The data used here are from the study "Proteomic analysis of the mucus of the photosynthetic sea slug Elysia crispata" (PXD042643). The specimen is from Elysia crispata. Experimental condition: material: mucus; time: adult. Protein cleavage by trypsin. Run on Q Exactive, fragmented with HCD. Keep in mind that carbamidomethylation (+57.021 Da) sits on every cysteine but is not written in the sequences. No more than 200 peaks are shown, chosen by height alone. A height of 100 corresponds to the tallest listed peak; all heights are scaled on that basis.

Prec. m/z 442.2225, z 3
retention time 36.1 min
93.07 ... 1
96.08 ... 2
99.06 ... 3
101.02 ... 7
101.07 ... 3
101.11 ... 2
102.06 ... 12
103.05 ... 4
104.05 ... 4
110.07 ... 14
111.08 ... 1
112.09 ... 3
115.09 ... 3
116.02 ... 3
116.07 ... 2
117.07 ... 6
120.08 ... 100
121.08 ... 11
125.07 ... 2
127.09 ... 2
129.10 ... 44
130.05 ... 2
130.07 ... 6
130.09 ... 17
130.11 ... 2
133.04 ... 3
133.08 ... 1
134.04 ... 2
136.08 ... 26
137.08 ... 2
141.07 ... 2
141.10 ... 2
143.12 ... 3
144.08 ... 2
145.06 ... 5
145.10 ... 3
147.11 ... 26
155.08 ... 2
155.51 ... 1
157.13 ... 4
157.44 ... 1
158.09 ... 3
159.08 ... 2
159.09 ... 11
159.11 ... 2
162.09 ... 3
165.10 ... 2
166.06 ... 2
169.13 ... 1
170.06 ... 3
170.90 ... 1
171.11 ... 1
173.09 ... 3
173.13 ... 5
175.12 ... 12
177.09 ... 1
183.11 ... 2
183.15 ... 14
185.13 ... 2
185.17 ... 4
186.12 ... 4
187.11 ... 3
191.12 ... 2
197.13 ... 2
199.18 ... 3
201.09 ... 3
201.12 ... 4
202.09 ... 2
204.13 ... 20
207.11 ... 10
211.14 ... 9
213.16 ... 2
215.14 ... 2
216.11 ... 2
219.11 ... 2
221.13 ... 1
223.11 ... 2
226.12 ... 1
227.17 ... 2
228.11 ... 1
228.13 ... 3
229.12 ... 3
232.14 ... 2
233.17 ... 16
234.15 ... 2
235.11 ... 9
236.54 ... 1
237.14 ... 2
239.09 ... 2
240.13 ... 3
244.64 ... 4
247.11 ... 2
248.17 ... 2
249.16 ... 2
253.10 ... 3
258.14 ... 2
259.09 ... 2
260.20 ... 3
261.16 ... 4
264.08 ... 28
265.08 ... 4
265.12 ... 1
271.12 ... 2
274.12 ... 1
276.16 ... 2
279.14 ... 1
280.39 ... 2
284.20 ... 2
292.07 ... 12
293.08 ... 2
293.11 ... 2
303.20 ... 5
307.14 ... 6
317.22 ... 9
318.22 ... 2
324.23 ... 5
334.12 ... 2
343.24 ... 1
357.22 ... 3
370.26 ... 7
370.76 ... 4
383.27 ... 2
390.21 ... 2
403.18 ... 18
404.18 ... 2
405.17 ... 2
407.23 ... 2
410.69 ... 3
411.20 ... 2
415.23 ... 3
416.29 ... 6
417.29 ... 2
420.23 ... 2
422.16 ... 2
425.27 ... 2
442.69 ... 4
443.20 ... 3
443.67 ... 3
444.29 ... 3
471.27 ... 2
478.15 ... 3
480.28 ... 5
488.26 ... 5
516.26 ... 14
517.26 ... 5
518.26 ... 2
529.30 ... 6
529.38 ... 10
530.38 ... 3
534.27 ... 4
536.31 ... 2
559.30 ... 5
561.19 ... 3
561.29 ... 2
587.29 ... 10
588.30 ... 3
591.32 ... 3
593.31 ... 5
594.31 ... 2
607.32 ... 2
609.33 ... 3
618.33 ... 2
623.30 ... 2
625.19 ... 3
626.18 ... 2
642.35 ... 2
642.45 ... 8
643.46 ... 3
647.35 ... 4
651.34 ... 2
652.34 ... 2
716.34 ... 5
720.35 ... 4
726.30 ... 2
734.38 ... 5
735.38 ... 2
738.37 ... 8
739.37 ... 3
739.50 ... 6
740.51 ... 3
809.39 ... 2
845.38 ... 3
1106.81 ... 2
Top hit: MRDIAEEYLGK (0.99)
Bonds covered: 8 of 10 | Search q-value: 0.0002 | From protein: Uncharacterized protein (RRG08_029548, A0AAE0XWC5) | Location: 174-184 | Species: Elysia crispata
Assignments:
101.11	Imm-K
102.06	Imm-E
104.05	Imm-M
112.09	Imm-R-NH3
129.10	y1-H2O
130.09	y1-NH3
136.08	Imm-Y
137.08	Imm-Y M+1
147.11	y1
159.11	y3(2+)
186.12	y2-H2O
187.11	y2-NH3
204.13	y2
271.12	b2-NH3
317.22	y3
318.22	y3 M+1
403.18	b3
404.18	b3 M+1
422.16	internal EEY
480.28	y4
488.26	a4
516.26	b4
517.26	b4 M+1
518.26	b4 M+2
559.30	a5
587.29	b5
588.30	y10-H2O(2+)
591.32	y5-H2O
609.33	y5
716.34	b6
720.35	y6-H2O
738.37	y6
739.37	y6 M+1
845.38	b7